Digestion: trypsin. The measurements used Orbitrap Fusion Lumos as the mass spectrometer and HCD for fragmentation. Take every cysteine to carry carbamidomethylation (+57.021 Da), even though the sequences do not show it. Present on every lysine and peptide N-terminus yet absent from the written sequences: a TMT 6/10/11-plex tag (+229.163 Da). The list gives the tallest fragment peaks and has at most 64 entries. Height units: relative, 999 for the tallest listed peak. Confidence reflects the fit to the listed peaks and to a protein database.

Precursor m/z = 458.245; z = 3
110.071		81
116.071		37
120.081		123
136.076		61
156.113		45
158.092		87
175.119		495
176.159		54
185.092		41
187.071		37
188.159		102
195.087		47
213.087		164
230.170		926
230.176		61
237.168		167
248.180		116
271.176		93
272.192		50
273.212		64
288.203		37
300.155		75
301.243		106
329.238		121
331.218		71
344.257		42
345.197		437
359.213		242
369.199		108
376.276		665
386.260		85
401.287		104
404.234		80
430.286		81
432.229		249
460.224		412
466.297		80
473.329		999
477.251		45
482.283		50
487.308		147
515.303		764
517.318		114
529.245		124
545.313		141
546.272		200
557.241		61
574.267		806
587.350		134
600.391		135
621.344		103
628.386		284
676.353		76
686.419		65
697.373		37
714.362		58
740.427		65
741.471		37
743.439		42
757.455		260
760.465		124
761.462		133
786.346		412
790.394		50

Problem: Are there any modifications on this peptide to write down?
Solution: No, there is none to report.

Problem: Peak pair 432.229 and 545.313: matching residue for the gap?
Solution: The gap comes to 113.084. The residue that fits is leucine or isoleucine (L/I), residue mass 113.084.

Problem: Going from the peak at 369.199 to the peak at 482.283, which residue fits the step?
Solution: Gap of 113.084 observed, consistent with residue mass 113.084 for leucine or isoleucine (L/I).

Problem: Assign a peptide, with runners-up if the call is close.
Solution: DSIMNTIGHR
Confidence: 99%

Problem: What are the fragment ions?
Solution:
230.170	whole tag
175.119	y1
345.197	b1
432.229	b2
545.313	b3
517.318	a3
369.199	y3
158.092	y1-17
110.071	immonium H
404.234	a2
676.353	b4
482.283	y4
790.394	b5
697.373	y6

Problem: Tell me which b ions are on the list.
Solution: b1, b2, b3, b4 and b5.

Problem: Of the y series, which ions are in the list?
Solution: y1, y3, y4 and y6.